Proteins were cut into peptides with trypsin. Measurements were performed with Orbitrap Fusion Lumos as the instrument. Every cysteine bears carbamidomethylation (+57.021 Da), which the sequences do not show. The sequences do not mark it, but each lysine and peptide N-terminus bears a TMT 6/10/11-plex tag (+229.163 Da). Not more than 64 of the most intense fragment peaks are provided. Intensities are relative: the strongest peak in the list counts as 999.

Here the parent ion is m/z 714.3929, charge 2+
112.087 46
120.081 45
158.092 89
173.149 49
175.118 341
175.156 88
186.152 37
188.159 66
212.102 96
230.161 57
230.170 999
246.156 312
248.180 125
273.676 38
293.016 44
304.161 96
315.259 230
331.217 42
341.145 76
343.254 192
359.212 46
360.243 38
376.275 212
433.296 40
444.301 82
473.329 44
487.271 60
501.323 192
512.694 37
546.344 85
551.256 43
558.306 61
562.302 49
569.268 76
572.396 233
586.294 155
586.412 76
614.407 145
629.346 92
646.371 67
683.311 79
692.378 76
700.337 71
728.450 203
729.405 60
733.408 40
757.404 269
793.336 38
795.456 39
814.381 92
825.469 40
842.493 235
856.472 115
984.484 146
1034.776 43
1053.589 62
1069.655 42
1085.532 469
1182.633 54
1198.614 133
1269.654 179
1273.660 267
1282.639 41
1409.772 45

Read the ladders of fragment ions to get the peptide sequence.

Precursor (2+) at m/z 714.3929: neutral mass 1426.771 Da.

y-ion series, C-terminus onward, starting at 19.018 (water plus a proton):
y1 175.118: +156.100 = R
y2 246.156: +71.038 = A
y(n) 586.294: +340.138 = a gap (residues unknown)
y(n) 700.337: +114.043 = N
y(n) 814.381: +114.044 = N
y(n) 984.484: +170.103 = a gap that could be A + V, or G + L/I
y(n) 1085.532: +101.048 = T
Subtract the last y ion from the whole peptide (MH+): 342.25 = L/I with the terminal +229.16

The b-ion series, read from the N-terminus, with a start of 1.007 (one proton):
b1 343.254: +342.247 = L/I with the terminal +229.16
b2 444.301: +101.047 = T
b3 501.323: +57.022 = G
b4 614.407: +113.084 = L/I
b5 728.450: +114.043 = N
b6 842.493: +114.043 = N
b8 1053.589: +211.096 = a gap that could be N + P
b9 1182.633: +129.044 = E
Gap from the last b ion to MH+ - H2O: 227.13 = a gap that could be A + R, or L/I + N, or Q + V

Partial sequence: LTGLNN{211.096}EAR. Mass does not tell L from I, so L stands for either.

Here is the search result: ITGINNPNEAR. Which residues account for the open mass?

211.096 = PN (calculated 211.096)
Total: 1426.773 Da calculated, 1426.771 Da from the precursor.

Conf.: almost certain
Annotation: 112.087 -> immonium R-17 | 158.092 -> y1-17 | 175.118 -> y1 | 212.102 -> NP internal | 230.170 -> tag ion | 246.156 -> y2 | 315.259 -> a1 | 341.145 -> PNE internal | 343.254 -> b1 | 444.301 -> b2 | 473.329 -> a3 | 501.323 -> b3 | 569.268 -> y5-17 | 586.294 -> y5 | 586.412 -> a4 | 614.407 -> b4 | 683.311 -> y6-17 | 700.337 -> y6 | 728.450 -> b5 | 814.381 -> y7 | 825.469 -> b6-17 | 842.493 -> b6 | 984.484 -> y9 | 1053.589 -> b8 | 1085.532 -> y10 | 1182.633 -> b9